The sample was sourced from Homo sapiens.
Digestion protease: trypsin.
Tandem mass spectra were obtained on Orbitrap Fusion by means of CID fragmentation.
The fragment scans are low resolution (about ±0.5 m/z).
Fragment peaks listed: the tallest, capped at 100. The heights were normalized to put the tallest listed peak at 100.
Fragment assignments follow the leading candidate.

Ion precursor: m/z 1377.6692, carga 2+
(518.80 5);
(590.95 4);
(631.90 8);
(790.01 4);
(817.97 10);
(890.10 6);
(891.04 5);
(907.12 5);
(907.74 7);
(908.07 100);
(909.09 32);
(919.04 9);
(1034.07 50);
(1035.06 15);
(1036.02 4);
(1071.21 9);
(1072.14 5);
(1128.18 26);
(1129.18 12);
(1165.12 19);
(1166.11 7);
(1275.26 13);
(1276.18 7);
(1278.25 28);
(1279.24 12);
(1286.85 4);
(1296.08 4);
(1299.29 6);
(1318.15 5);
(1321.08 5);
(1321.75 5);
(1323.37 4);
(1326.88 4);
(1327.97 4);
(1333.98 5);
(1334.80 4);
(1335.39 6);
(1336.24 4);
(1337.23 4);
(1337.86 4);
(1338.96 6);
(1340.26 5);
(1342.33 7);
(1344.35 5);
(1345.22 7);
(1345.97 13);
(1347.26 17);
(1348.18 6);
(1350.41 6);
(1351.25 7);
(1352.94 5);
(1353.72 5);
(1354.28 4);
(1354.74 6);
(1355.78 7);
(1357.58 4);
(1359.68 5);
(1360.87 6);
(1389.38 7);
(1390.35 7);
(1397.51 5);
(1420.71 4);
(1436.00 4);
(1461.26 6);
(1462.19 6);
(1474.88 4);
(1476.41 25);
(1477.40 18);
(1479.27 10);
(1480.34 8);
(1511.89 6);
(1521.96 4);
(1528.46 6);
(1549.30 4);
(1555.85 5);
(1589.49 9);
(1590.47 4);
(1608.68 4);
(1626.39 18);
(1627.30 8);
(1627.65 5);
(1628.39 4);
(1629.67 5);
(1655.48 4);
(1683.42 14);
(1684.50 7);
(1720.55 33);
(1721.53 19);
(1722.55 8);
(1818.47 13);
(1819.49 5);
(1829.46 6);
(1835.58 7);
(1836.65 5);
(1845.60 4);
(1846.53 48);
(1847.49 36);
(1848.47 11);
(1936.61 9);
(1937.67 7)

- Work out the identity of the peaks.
  y3	590.95
y6	908.07
y7	1071.21
y8	1128.18
y9	1275.26
y10	1389.38
y11	1476.41
y12	1589.49
y13	1720.55
y14	1835.58
y15	1936.61
b2	518.80
b3	631.90
b4	817.97
b5	919.04
b6	1034.07
b7	1165.12
b8	1278.25
b10	1479.27
b11	1626.39
b12	1683.42
b13	1846.53
y6-18	890.10
b9-18	1347.26
b10-18	1461.26
b13-17	1829.46
a4	790.01
y14-17 or a13	1818.47
y6 M+1	909.09
b6 M+1	1035.06
y7 M+1	1072.14
y8 M+1	1129.18
b7 M+1	1166.11
y9 M+1	1276.18
b8 M+1	1279.24
b9-18 M+1	1348.18
y10 M+1	1390.35
y11 M+1	1477.40
b10 M+1	1480.34
y12 M+1	1590.47
b11 M+1	1627.30
b12 M+1	1684.50
y13 M+1	1721.53
y14 M+1	1836.65
b13 M+1	1847.49
y15 M+1	1937.67

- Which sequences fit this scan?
  (tmt)-EC(cam)LWTDMLSNFGYPGYQSK(tmt) - firm, 99%

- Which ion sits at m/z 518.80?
  The ion at m/z 518.80 is b2, corresponding to the first 2 residues (EC), charge 1+.

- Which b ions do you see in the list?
  b2, b3, b4, b5, b6, b7, b8, b10, b11, b12 and b13.

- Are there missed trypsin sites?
  No missed cleavages.